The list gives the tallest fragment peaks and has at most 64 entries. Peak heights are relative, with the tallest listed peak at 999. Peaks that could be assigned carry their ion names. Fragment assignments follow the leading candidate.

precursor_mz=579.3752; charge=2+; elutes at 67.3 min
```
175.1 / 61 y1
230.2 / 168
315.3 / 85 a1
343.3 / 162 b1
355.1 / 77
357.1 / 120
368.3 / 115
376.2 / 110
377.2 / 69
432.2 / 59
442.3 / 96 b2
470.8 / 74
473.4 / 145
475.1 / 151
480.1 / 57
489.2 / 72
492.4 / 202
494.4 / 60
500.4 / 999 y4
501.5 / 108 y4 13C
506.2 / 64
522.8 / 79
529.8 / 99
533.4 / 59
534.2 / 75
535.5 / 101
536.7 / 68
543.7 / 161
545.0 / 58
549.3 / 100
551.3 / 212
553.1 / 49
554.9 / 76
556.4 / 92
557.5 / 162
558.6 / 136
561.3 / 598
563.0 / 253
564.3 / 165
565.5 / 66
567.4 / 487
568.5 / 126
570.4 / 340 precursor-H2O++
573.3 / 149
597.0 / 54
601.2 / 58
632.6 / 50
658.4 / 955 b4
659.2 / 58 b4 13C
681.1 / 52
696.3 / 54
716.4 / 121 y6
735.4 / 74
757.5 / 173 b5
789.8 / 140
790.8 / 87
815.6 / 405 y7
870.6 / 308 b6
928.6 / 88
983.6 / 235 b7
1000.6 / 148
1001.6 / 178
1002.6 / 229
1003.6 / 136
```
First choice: [TMT6plex]-IVTDVLLR
Confidence in the match: 0.99
Matched intensity: 40%
Bonds covered: 6 of 7
From protein: Bromodomain and WD repeat-containing protein 3 (Brwd3, A2AHJ4)
Neutral mass: 1156.736 Da

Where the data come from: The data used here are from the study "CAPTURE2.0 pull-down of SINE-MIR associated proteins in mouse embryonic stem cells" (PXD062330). Sample origin: Mus musculus. The study asks which proteins associate with MIR (a SINE transposable element family) in mouse embryonic stem cells. Cell lines expressing biotinylated dCas9 with MIR-targeting sgRNAs were used for CAPTURE2.0 biotin pull-down, and the captured proteins were quantified by TMT-labelled mass spectrometry, with the conditions multiplexed in one run. Conditions of this sample: strain: embryonic stem cells; material: cells; extract: CAPTURE2.0 biotin pull-down (biotinylated dCas9 with MIR-targeting sgRNAs). For digestion, trypsin was used. How were the spectra acquired? On Orbitrap Eclipse, using CID. Fragment tolerance: 0.5 m/z.